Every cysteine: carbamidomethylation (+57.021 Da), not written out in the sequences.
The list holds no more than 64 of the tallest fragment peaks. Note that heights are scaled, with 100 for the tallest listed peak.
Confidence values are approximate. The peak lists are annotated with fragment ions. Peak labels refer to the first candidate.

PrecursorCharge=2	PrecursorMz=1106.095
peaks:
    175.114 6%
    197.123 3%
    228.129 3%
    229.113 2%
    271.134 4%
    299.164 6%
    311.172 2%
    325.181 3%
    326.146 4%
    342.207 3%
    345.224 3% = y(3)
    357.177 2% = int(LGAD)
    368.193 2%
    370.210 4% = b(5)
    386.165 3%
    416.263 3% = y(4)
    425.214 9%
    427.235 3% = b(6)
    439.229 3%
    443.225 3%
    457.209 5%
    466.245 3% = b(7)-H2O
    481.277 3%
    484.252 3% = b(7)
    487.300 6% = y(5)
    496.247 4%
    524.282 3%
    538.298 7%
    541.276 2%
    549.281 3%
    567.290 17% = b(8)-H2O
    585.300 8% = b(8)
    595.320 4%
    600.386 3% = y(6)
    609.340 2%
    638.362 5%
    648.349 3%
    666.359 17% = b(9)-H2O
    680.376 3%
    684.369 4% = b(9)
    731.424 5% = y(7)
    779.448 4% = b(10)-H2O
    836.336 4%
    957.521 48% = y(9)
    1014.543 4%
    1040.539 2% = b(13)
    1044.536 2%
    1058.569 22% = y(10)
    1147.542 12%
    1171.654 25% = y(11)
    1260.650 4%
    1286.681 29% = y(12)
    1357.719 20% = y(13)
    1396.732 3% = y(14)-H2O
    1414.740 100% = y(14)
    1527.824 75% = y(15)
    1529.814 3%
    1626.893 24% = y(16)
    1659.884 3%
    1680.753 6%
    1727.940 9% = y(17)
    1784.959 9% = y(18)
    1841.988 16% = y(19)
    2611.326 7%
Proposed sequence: AAVGAGGTVLGADLTPEMLAAAVR [0.99]
Explained intensity: 76%
Protein: Demethylrebeccamycin-D-glucose O-methyltransferase (rebM2, A0ABY3YUJ3)
Position in protein: 71-94
Organism: Streptomyces rimosus
Neutral mass: 2210.175 Da
Residues whose order the peaks leave open: A1-A5, P16-E17, A22-R24

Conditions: Sample source (organism): Streptomyces rimosus subsp. rimosus. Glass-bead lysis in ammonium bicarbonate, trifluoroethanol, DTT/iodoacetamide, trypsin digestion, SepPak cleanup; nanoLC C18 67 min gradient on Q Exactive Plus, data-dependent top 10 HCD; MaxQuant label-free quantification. Conditions of this sample: material: cells. The protease here was trypsin. Processing: isotope clusters collapsed and converted to charge 1; other peaks left as measured.